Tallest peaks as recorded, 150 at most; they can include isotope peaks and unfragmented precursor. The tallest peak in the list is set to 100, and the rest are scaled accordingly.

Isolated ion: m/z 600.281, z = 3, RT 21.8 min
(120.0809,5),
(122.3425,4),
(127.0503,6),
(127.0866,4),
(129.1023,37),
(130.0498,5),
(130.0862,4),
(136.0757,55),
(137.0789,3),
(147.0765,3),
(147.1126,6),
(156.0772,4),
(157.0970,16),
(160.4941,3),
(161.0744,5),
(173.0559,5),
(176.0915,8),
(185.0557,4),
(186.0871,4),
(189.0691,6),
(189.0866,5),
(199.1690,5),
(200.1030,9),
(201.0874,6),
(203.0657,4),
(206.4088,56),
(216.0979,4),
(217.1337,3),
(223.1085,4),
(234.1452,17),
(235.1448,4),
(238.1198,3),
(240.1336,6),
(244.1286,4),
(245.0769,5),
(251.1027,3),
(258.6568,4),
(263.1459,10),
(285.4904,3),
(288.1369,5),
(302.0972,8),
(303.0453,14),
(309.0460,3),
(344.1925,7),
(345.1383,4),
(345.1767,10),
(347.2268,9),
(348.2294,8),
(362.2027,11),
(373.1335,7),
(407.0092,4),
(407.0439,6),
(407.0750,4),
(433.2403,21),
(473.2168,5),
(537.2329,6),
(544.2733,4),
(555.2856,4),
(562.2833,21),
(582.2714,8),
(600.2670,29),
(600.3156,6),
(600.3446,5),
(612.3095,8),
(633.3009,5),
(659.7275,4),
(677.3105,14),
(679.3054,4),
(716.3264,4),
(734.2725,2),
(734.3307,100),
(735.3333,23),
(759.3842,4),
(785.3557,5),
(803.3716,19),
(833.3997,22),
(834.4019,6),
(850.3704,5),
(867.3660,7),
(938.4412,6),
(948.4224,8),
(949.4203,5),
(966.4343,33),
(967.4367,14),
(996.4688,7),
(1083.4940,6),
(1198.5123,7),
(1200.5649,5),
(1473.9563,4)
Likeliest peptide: VGMGQKDSYVGDEAQSK, very high
Modified residues: none
Molecular formula: C74H119N21O29S
Matched intensity: 66%
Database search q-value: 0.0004
Neutral mass: 1797.821 Da
Cleavage: one end was not made by the enzyme
Peak assignments:
* 129.1023 = a2
* 130.0862 = y1-NH3
* 136.0757 = imm(Y)
* 137.0789 = imm(Y) isotope
* 147.1126 = y1
* 157.0970 = b2
* 161.0744 = GM-CO internal
* 173.0559 = GD internal
* 185.0557 = DS-H2O internal
* 186.0871 = GQ internal
* 189.0691 = GM internal
* 200.1030 = AQ internal
* 201.0874 = EA internal
* 203.0657 = DS internal
* 216.0979 = QS internal
* 223.1085 = SY-CO internal
* 234.1452 = y2
* 244.1286 = KD internal
* 245.0769 = DE internal
* 251.1027 = SY internal
* 288.1369 = b3
* 302.0972 = GDE internal
* 344.1925 = y3-H2O
* 345.1767 = y3-NH3
* 362.2027 = y3
* 373.1335 = GDEA internal
* 433.2403 = y4
* 473.2168 = b5
* 544.2733 = y5-H2O
* 562.2833 = y5
* 677.3105 = y6
* 734.3307 = y7
* 735.3333 = y7 isotope
* 785.3557 = b8-H2O
* 803.3716 = b8
* 833.3997 = y8
* 834.4019 = y8 isotope
* 938.4412 = a9
* 948.4224 = b9-H2O
* 949.4203 = b9-H2O isotope
* 966.4343 = b9
* 967.4367 = b9 isotope
* 996.4688 = y9
* 1083.4940 = y10
* 1198.5123 = y11

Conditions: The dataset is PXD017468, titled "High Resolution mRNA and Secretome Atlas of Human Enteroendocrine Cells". Biological source: Homo sapiens. Sample conditions: material: organoid conditioned medium; treatment: forskolin; dose: 10 µM; time: 24 h secretion after 5 days differentiation; extract: 10 kDa filtrate, endogenous peptides. The peptides result from digestion with trypsin. MS2 spectra: HCD, acquired on Q Exactive HF.